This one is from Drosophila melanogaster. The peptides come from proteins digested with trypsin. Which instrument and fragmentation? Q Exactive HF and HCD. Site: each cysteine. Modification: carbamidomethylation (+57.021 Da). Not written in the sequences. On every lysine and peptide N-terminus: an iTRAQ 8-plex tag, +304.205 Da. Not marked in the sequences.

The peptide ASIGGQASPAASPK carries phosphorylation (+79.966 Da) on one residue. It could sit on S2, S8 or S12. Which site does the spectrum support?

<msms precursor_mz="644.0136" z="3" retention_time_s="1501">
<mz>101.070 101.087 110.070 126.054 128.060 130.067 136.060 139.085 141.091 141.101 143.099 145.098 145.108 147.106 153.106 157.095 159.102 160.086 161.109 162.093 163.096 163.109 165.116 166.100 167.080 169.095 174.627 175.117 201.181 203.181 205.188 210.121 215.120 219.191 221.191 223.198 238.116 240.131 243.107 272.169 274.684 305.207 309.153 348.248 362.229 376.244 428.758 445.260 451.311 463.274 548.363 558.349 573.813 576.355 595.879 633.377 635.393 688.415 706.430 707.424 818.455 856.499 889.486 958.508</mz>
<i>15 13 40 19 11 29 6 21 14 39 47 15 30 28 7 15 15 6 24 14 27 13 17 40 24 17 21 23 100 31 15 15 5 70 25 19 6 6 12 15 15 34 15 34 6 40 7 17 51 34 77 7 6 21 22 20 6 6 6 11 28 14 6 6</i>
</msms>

The assignment to S8 agrees with y3 at 635.393 and y4 at 706.430, while the assignment to S12 does not. Judged by b2 at 463.274, b3 at 576.355 and b6 at 818.455, the fit is to S8 and not to S2. It sits on S8: ASIGGQAS[Phospho]PAASPK.

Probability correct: 95%
Next best: ASIGGQASPAAS[Phospho]PK 5%
Ions assigned (top candidate):
y1: 451.311
y2: 548.363
y2(2+): 274.684
y3: 635.393
y4: 706.430
b1: 376.244
b2: 463.274
b3: 576.355
b4: 633.377
b6: 818.455
b7: 889.486
y4-H2O: 688.415
y6-H2O: 856.499
y6-H2O(2+): 428.758
b2-H2O: 445.260
b3-H2O: 558.349
b8-H3PO4: 958.508
a1: 348.248
int PAA: 240.131
int GGQ: 243.107
Q immonium: 101.070
cleaved tag: 305.207